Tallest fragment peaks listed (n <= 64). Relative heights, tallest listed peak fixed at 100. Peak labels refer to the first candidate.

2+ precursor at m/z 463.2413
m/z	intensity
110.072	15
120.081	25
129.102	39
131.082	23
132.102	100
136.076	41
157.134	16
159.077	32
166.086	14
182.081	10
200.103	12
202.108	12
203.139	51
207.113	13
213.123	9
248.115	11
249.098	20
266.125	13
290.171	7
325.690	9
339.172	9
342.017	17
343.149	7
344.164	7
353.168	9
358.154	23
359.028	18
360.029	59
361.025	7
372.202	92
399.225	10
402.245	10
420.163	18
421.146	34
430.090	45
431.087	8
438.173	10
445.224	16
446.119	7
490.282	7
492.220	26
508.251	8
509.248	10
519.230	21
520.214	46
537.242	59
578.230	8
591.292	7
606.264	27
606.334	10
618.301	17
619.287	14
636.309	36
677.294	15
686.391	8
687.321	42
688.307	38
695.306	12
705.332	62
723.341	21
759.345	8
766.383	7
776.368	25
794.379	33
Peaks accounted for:
* 110.072 = imm H
* 131.082 = internal-SA-CO
* 132.102 = y1
* 159.077 = internal-SA
* 203.139 = y2
* 248.115 = b2-H2O
* 249.098 = b2-NH3
* 266.125 = b2
* 290.171 = y3
* 353.168 = b7-H2O²⁺
* 420.163 = b4-H2O
* 421.146 = b4-NH3
* 438.173 = b4
* 509.248 = a5
* 519.230 = b5-H2O
* 520.214 = b5-NH3
* 537.242 = b5
* 618.301 = b6-H2O
* 619.287 = b6-NH3
* 636.309 = b6
* 705.332 = b7-H2O
* 723.341 = b7
* 766.383 = a8
* 776.368 = b8-H2O
* 794.379 = b8
First choice: QHGDVVSAI - very strong
PTMs: none
Mass error: +1.7 ppm
Matched intensity: 48%
Cleavages seen: 6 of 8
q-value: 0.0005
Protein match: Na(+)/H(+) exchange regulatory cofactor NHE-RF1 (NHERF1, O14745)
Taxon: Homo sapiens
Neutral mass: 924.468 Da

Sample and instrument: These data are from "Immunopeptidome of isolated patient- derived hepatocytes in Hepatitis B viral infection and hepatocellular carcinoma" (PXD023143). The biological source of the sample is Homo sapiens. Experimental condition: extract: HLA-I bound peptides (immunoprecipitation). Protease: none. Instrument used: Orbitrap Fusion Lumos. Fragmentation used: HCD.